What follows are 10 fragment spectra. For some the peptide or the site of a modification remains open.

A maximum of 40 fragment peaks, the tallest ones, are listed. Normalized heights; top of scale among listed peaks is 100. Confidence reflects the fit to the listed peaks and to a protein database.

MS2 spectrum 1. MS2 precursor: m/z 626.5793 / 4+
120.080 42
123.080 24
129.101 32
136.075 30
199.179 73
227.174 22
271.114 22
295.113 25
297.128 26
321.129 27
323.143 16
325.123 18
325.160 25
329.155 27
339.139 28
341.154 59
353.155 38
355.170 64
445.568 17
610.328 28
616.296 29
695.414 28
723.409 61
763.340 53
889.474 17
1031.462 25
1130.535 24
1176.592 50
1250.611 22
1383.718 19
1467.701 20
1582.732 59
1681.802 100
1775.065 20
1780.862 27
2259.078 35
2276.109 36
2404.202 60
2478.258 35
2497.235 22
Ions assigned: b5 = 610.328; a6 = 695.414; b6 = 723.409; y11 = 1130.535; y14 = 1467.701; y15 = 1582.732; y16 = 1681.802; y17 = 1780.862; y22 = 2404.202
Top hit: VPREQIVVDLSHPGVSADDQVSR (confidence 0.90)
Calculated monoisotopic mass: 2502.2827 Da
Intensity explained: 29%
Backbone bonds with an ion: 7 of 22
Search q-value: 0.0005

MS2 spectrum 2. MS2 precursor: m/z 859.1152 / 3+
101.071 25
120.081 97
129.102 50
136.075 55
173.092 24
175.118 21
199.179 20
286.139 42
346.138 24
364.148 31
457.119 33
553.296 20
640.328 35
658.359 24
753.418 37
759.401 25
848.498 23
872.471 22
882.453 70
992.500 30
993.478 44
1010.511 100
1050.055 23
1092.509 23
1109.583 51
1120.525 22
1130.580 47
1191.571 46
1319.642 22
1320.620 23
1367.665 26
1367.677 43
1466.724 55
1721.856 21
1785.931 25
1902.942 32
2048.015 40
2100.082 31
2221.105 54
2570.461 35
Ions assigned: imm. Q = 101.071; imm. F = 120.081; y1-H2O = 129.102; b3-H2O = 346.138; b3 = 364.148; y5 = 553.296; y6 = 640.328; y7 = 753.418; y8 = 882.453; y9-H2O = 992.500; y9-NH3 = 993.478; y9 = 1010.511; y20^2+ = 1050.055; y10 = 1109.583; b13 = 1367.677
Top hit: FSELTSEKLGFAGVVQEISFGTTK (confidence 0.90)
Calculated monoisotopic mass: 2574.3217 Da
Intensity explained: 46%
Backbone bonds with an ion: 9 of 23
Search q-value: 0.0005

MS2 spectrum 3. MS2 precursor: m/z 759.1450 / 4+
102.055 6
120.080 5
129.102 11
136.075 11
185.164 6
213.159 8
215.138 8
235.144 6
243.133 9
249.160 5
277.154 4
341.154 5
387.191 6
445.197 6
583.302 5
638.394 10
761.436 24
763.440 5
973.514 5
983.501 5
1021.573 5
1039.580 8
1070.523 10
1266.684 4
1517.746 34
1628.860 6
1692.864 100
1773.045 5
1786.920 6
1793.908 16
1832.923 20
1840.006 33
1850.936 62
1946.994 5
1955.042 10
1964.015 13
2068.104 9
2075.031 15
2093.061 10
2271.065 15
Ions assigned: imm. E = 102.055; y1-H2O = 129.102; a2 = 215.138; b2 = 243.133; b4 = 387.191; b6-H2O = 583.302; y19-H2O^2+ = 973.514; b11 = 1070.523; y12 = 1266.684; y16-CH4SO = 1628.860; y16 = 1692.864; y17 = 1793.908; y18-H2O = 1832.923; y18 = 1850.936; y19-NH3 = 1946.994; y19 = 1964.015; y20-H2O = 2075.031; y20 = 2093.061
Top hit: IEGSITGPSVEIGTPDVDVHGLGGKLNM(ox)PK (confidence 0.90)
Calculated monoisotopic mass: 3032.5489 Da
Intensity explained: 58%
Backbone bonds with an ion: 8 of 29
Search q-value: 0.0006

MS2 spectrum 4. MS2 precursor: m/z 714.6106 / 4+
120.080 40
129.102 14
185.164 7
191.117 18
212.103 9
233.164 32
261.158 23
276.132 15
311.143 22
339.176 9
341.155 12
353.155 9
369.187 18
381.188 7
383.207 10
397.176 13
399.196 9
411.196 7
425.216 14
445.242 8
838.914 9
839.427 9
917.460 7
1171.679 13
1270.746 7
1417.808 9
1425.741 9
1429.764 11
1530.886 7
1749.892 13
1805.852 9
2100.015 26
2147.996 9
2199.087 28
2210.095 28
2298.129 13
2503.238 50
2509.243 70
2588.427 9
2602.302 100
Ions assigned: imm. F = 120.080; a2 = 191.117; b3 = 276.132; y17 = 2100.015; y18 = 2199.087; y19 = 2298.129; y21 = 2509.243
Top hit: AFGAPNVVEDEIDQYLSKQDGKIYR (confidence 0.60) / another sequence or form (confidence 0.40)

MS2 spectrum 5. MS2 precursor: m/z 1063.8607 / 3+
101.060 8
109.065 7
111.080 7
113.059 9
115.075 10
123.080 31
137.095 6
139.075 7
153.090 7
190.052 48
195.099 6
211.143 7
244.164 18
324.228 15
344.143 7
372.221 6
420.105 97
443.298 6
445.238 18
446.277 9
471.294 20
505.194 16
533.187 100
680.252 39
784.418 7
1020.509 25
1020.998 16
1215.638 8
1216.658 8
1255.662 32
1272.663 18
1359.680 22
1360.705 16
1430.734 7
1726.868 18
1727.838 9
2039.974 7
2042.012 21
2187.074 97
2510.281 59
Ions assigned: b1 = 190.052; internal-PL = 211.143; y2 = 244.164; internal-DDL = 344.143; y3 = 372.221; b3 = 420.105; internal-IFPS = 445.238; internal-LFPL = 471.294; a4 = 505.194; b4 = 533.187; b5 = 680.252; y19^2+ = 1020.509; y10 = 1215.638; y23^2+ = 1255.662; y11 = 1272.663; y12 = 1359.680; y13 = 1430.734; y16 = 1726.868; y19 = 2039.974; y20 = 2187.074; y23 = 2510.281
Top hit: (ac)-M(ox)DDLFPLIFPSEPAQASGPYVEIIEQPK (confidence 0.90)
Calculated monoisotopic mass: 3188.5628 Da
Intensity explained: 77%
Backbone bonds with an ion: 13 of 27
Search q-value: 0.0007

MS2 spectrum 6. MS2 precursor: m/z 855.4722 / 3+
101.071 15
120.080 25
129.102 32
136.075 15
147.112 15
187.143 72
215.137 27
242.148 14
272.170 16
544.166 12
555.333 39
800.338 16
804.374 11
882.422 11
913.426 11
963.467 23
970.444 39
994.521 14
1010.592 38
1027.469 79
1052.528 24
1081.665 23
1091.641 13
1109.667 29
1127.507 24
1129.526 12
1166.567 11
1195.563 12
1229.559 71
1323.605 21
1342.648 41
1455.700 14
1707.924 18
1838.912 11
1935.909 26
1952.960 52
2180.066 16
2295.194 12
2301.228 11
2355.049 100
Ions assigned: imm. Q = 101.071; y1-H2O = 129.102; imm. Y = 136.075; y1 = 147.112; b2 = 242.148; b11^2+ = 555.333; y6 = 800.338; y7 = 913.426; y9-CH4SO = 963.467; y8 = 970.444; b10 = 1010.592; y9 = 1027.469; a11 = 1081.665; b11-H2O = 1091.641; b11 = 1109.667; y11 = 1229.559; y12 = 1342.648
Top hit: IQKILATGANVILTTGGIDDM(ox)YLK (confidence 0.90)
Calculated monoisotopic mass: 2563.3931 Da
Intensity explained: 48%
Backbone bonds with an ion: 10 of 23
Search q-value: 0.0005

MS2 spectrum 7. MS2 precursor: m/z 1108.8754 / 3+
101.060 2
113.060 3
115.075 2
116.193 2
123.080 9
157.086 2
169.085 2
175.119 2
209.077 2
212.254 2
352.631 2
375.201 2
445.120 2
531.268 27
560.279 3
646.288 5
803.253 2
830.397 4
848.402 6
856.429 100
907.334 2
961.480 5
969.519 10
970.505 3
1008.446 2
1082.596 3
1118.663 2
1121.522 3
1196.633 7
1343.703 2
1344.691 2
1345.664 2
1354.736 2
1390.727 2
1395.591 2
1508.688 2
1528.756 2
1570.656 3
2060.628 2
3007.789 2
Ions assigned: y1 = 175.119; internal-FNL = 375.201; y4 = 531.268; y5 = 646.288; b8-H2O = 830.397; b8 = 848.402; y7 = 856.429; b9 = 961.480; y8 = 969.519; y9 = 1082.596; b10 = 1121.522; y10 = 1196.633; y11 = 1343.703; y13 = 1528.756; b14 = 1570.656
Top hit: ELGFSSNLLC(cam)SSC(cam)DLLGQFNLLPLDPVC(cam)R (confidence 0.90)
Calculated monoisotopic mass: 3323.5989 Da
Intensity explained: 76%
Backbone bonds with an ion: 13 of 28
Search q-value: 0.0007

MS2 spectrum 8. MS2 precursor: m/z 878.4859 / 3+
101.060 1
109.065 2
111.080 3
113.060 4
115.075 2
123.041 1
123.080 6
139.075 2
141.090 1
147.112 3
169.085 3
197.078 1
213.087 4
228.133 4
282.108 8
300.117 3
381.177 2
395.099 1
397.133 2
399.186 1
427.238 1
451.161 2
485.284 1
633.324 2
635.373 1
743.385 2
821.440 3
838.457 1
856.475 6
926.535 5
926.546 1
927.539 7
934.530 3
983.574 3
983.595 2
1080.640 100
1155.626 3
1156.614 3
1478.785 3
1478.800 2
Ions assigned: y1 = 147.112; internal-DP = 213.087; b2 = 228.133; internal-PDS-H2O = 282.108; internal-PDS = 300.117; internal-PDSV = 399.186; internal-PPIDVL = 635.373; b7 = 743.385; b8-H2O = 838.457; b8 = 856.475; y8 = 983.595; y9 = 1080.640; b11 = 1155.626; y13 = 1478.800
Top hit: VQSLVDTILADPDSVPPIDVLWIK (confidence 0.90)
Calculated monoisotopic mass: 2632.4364 Da
Intensity explained: 68%
Backbone bonds with an ion: 7 of 23
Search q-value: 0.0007

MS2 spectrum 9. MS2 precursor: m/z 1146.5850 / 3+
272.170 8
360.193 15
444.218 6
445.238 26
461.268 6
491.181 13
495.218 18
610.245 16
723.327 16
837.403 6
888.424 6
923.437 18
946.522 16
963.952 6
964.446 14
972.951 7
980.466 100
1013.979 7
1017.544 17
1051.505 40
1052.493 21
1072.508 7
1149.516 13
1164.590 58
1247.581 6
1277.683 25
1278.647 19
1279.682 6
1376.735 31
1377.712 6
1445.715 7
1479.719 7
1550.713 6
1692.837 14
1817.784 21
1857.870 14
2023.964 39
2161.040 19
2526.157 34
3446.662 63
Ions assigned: b3 = 360.193; y4 = 495.218; y5 = 610.245; y6 = 723.327; b16^2+ = 837.403; y8 = 923.437; b19-H2O^2+ = 972.951; y9 = 980.466; y10 = 1051.505; b21-NH3^2+ = 1072.508; y11 = 1164.590; y12 = 1277.683; y13 = 1376.735; b18-H2O = 1857.870; b21 = 2161.040
Top hit: M(ox)LVELSKAQDIEAGDGTTSVVIIAGSLLDSC(cam)TK (confidence 0.90)
Calculated monoisotopic mass: 3436.7317 Da
Intensity explained: 50%
Backbone bonds with an ion: 11 of 32
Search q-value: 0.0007

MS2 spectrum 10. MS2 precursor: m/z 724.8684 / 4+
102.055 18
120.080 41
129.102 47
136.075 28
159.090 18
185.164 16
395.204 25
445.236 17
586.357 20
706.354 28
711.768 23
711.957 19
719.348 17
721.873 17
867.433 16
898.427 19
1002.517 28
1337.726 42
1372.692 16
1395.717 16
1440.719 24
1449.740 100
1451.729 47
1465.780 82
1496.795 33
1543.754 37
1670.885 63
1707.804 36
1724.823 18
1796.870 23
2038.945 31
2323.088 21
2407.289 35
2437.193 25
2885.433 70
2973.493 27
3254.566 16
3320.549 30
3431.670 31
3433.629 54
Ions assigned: imm. E = 102.055; b2-NH3^2+ = 120.080; y1-H2O = 129.102; imm. W = 159.090; y6 = 586.357; b11^2+ = 706.354; b15^2+ = 898.427; y9 = 1002.517; b14-NH3 = 1707.804; b14 = 1724.823
Top hit: VRKEFFQDDVFPDTAVTWEPALSAK (confidence 0.60) / another sequence or form (confidence 0.40)

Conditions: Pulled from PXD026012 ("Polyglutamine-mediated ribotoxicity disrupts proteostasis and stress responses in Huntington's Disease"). Species listed for the study: Homo sapiens and Mus musculus. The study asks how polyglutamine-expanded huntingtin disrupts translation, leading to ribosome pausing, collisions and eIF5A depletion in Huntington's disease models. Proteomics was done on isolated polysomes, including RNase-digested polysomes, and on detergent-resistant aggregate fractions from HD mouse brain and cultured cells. The sample was digested using trypsin. Multiply charged fragments may be listed at their singly charged m/z, since the data were charge-deconvoluted.